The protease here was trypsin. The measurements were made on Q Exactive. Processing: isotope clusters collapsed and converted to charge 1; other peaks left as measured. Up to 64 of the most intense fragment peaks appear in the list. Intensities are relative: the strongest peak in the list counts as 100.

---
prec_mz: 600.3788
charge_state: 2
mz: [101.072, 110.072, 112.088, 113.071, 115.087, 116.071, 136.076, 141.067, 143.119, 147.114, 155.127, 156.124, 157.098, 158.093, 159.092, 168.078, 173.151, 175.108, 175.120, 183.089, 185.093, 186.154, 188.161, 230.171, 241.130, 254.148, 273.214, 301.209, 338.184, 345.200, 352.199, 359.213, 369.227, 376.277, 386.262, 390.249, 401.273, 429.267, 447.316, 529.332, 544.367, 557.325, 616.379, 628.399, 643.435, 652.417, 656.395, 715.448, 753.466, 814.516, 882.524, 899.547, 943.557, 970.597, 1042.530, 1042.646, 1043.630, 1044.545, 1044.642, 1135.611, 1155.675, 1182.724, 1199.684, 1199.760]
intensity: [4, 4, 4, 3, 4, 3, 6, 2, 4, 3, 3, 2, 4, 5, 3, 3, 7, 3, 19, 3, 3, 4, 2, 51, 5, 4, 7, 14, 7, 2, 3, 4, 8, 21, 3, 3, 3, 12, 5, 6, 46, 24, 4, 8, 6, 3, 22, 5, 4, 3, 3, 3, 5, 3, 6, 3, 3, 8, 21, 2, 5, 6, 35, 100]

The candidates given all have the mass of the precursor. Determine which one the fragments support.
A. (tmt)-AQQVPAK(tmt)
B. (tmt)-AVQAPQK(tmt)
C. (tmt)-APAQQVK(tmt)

Option A, (tmt)-AQQVPAK(tmt).

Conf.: very strong, 99%
What each peak is:
imm. Q 101.072
tag ion 230.171
a(1) 273.214
b(1) 301.209
y(1) 376.277
a(2) 401.273
b(2) 429.267
y(2) 447.316
a(3) 529.332
y(3) 544.367
b(3) 557.325
a(4) 628.399
y(4) 643.435
b(4) 656.395
y(6)-NH3 882.524
y(6) 899.547
p 1199.760